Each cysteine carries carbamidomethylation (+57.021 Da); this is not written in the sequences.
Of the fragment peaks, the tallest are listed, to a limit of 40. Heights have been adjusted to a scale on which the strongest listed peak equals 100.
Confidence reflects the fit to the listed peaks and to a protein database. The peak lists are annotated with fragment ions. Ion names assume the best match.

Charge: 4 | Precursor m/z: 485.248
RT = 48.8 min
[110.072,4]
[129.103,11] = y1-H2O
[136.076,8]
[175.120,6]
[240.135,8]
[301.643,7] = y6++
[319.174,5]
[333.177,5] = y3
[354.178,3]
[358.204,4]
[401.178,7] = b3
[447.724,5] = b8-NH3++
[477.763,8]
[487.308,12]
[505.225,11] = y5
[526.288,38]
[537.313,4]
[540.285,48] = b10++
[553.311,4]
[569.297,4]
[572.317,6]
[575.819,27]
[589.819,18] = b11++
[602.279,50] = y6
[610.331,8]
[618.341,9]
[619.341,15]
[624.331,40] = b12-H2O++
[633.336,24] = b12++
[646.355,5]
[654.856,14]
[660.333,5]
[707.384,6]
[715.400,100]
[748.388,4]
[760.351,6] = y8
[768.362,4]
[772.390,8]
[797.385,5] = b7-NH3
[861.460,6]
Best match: REDVSARPPAVSAPGDGEK, 0.90
Theoretical neutral mass: 1936.9603 Da
Share of listed intensity explained: 42%
Bond coverage: 7 of 18
From protein: Dynamin-like protein, putative (BN1205_058930, B9Q341)
Protein's organism: Toxoplasma gondii
Order not shown by the fragments: R1-D3, V4-A10, G15-D16, G17-K19

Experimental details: Species in the dataset: Homo sapiens and Toxoplasma gondii RH. Enzyme: trypsin. These spectra were measured on Q Exactive HF.